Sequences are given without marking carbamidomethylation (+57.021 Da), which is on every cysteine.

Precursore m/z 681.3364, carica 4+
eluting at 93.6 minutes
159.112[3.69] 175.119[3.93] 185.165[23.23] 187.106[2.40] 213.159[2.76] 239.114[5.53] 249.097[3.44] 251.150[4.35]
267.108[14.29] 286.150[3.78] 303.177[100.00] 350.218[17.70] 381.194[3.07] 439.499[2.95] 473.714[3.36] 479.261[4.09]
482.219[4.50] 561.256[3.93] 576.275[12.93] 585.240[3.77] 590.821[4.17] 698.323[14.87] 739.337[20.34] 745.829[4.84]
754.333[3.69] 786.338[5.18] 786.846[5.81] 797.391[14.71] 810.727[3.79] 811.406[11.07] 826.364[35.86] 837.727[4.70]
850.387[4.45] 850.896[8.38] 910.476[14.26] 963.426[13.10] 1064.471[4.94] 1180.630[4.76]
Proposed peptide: unassigned
Neutral mass: 2721.316 Da

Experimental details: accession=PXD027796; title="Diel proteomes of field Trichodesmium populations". Hand-picked colonies rinsed in filtered seawater, collected on 0.2 µm filters and flash frozen; SDS protein extraction, tube-gel trypsin digestion; 4 h C18 nanoLC gradient on a Q Exactive HF, MS1 m/z 380-1280, data-dependent acquisition. Sample details: organism: Trichodesmium; material: colonies of mixed morphology; setting: open ocean surface, subtropical Atlantic; extract: SDS protein extract, tryptic digest. Enzyme used for proteolysis: trypsin. The spectra were recorded on Q Exactive HF.